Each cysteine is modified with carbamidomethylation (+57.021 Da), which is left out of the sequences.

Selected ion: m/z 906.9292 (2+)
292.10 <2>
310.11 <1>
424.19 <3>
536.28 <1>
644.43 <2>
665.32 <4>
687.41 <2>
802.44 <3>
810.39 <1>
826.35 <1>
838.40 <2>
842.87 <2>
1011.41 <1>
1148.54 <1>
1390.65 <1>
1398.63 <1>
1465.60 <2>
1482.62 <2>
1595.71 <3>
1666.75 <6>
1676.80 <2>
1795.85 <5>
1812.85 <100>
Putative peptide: HGDLLECADDRAELAK (very strong, 99%)
PTMs: only the fixed ones | Molecular formula: C74H121N23O28S | Monoisotopic mass: 1811.8472 Da | Precursor mass error: -1.9 ppm | Bonds covered: 10 of 15 | Precursor neutral mass: 1811.844 Da | Cleavage: one end was not made by the enzyme | Order taken from the database: G2-D3, C7-D9, R11-E13
Explained peaks: y6 687.41 | y7 802.44 | y10 1148.54 | y12 1390.65 | y15^2 838.40 | b3 310.11 | b5 536.28 | b6 665.32 | b9 1011.41 | b13 1482.62 | b14 1595.71 | b15 1666.75 | b13-17 1465.60 | precursor 1812.85

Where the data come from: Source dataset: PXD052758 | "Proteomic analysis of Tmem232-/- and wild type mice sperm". Sample origin: Mus musculus. Sample details: material: sperm from caudal epididymis; time: 8 weeks old; multiplexed genotypes: Tmem232 knockout and wild type. The protein sample was treated with trypsin for digestion. Tandem mass spectra were obtained on timsTOF Pro. Processing: isotope clusters collapsed and converted to charge 1; other peaks left as measured.